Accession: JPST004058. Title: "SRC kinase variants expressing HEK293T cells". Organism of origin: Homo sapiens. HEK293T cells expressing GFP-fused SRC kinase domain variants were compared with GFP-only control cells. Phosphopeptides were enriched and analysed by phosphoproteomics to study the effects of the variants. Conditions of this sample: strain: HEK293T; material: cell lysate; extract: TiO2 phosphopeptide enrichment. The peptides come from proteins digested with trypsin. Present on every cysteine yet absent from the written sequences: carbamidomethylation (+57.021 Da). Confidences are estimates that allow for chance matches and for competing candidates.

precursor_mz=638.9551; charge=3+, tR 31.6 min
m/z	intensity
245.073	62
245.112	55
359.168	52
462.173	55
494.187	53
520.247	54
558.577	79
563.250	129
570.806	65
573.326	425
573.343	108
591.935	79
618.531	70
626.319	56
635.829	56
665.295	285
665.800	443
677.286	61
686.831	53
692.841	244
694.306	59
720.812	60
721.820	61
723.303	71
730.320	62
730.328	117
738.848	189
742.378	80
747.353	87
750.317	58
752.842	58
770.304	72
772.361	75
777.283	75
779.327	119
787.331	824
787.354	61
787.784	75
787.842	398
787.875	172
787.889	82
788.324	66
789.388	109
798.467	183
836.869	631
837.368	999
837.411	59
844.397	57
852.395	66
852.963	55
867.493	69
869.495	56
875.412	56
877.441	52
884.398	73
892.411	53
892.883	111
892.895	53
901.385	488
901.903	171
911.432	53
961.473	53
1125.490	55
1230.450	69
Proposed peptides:
* IEVDEGFCS(ph)PKPSEIK [high, 99%]
PTMs: phosphorylation on S9
Calculated monoisotopic mass: 1913.8482 Da
Mass error: -2.5 ppm
Backbone bonds with an ion: 7 of 15
Protein's organism: Homo sapiens
Observed mass: 1913.843 Da
Residues whose order the peaks leave open: D4-E5, G6-F7, C8-S9, P10-K11, P12-K16
Assigned peaks:
mz,ion
837.368,y14^2 M+1
787.331,y13^2
836.869,y14^2
901.385,y15^2
665.800,y11^2 M+1
573.326,y5
665.295,y11^2
798.467,y7
787.875,y14-H3PO4^2
563.250,y9^2
867.493,y8-H3PO4
852.395,y15-H3PO4^2
720.812,y12-H2O^2
1125.490,y9